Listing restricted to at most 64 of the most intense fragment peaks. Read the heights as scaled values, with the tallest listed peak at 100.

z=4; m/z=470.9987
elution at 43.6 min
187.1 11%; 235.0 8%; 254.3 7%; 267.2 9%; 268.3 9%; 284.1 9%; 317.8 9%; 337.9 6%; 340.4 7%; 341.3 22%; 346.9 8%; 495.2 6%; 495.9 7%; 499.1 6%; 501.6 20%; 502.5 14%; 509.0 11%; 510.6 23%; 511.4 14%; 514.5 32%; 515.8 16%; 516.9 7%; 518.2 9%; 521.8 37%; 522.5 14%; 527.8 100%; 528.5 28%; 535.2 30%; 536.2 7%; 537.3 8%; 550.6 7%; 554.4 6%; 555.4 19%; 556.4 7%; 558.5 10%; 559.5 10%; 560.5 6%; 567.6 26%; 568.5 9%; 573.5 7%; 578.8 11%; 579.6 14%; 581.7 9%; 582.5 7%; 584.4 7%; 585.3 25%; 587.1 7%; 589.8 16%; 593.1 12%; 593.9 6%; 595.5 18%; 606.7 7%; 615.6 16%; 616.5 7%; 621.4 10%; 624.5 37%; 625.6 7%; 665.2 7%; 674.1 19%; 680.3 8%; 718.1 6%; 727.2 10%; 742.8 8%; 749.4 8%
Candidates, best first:
- NK[+58.0055]PHVNIGTIGHVDHGK (leaning)
Neutral mass: 1879.966 Da
Marked peaks:
mz,ion
187.1,y2-NH3
268.3,b4++
284.1,b2-NH3
317.8,b5++
341.3,y3
510.6,b9++ or y10++
514.5,b14+++
518.2,b4-NH3
527.8,y15+++
535.2,b4
536.2,b4 M+1
537.3,y5-H2O
555.4,y5
556.4,y5 M+1
567.6,y11++
595.5,b11++
624.5,y12++
674.1,y13++
749.4,y7

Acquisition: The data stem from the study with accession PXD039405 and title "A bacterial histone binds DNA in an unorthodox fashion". Proteolysis was carried out with trypsin. Ion dissociation was performed by CID. Fragment masses are of low resolution, good to about 0.5 m/z.